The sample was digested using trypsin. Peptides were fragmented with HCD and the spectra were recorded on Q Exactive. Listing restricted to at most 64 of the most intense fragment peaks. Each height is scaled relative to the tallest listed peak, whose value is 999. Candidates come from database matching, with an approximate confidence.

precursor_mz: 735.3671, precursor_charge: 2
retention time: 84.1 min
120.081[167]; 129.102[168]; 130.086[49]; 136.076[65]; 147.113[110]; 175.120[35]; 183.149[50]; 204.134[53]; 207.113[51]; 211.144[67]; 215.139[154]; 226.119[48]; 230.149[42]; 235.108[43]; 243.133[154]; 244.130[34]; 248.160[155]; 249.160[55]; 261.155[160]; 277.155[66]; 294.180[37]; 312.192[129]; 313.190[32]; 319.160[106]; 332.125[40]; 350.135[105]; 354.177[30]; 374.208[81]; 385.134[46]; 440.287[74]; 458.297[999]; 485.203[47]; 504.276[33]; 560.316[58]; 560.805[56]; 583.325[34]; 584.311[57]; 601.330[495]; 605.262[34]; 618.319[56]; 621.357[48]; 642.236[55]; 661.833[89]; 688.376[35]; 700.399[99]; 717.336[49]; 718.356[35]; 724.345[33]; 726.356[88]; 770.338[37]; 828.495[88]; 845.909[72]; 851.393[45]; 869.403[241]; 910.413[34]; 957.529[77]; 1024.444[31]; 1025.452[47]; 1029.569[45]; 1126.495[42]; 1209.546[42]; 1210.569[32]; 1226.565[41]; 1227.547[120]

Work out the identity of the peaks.
120.081 is Imm-F, 129.102 is y1-18, 130.086 is y1-17, 136.076 is Imm-Y, 147.113 is y1, 207.113 is a2, 235.108 is b2, 244.130 is y2-17, 261.155 is y2, 332.125 is b3-18, 350.135 is b3, 504.276 is y5, 560.805 is y10(2+), 583.325 is y6-18, 601.330 is y6, 618.319 is y11(2+), 642.236 is b5, 661.833 is y12(2+), 700.399 is y7, 726.356 is precursor-18(2+), 770.338 is b6, 828.495 is y8, 851.393 is b7-18, 869.403 is b7, 957.529 is y9

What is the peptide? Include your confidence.
FSDYEKVPGSVNK
Estimated confidence: 99%
Next best: none

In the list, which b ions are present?
b2, b3, b5, b6 and b7.

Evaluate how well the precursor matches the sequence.
Theoretical m/z 735.3672; mass error -0.1 ppm.

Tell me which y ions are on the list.
y1, y2, y5, y6, y7, y8, y9, y10, y11 and y12.